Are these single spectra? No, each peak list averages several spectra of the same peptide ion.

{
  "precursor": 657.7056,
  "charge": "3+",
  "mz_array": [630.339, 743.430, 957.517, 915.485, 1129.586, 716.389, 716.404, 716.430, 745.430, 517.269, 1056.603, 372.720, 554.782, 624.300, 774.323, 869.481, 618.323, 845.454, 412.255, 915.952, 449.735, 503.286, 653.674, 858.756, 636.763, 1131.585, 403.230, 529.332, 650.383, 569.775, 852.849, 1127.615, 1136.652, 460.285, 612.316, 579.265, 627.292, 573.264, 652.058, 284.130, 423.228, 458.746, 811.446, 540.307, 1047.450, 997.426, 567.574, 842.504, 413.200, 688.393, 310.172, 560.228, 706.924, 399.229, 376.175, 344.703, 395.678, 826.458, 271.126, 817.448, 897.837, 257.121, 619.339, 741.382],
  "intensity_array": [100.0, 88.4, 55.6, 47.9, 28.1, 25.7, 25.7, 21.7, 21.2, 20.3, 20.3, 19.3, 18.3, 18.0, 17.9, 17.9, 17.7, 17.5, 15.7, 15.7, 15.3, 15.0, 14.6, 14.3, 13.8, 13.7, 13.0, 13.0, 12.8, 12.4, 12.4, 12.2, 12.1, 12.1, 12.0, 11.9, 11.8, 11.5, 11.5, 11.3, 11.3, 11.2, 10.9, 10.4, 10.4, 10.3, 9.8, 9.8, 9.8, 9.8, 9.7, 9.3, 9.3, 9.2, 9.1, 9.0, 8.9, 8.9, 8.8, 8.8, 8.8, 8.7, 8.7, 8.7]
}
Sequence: KFNLNVQAVDVLLNN[Deamidated]IR
Estimated probability: 70%
Not ruled out: KFNLNVQAVDVLLN[Deamidated]NIR (30%)
Interpreted peaks (top candidate): 403.230 -> y3 | 449.735 -> b8-NH3^2+ | 503.286 -> b4 | 517.269 -> y4 | 619.339 -> y11-H2O^2+ | 630.339 -> y5 | 716.404 -> b6 | 743.430 -> y6 | 826.458 -> b7-H2O | 842.504 -> y7 | 915.485 -> b8 | 957.517 -> y8 | 1056.603 -> y9 | 1127.615 -> y10 | 1129.586 -> b10

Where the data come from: Organism: Zea mays. Precursor fragmentation: CID.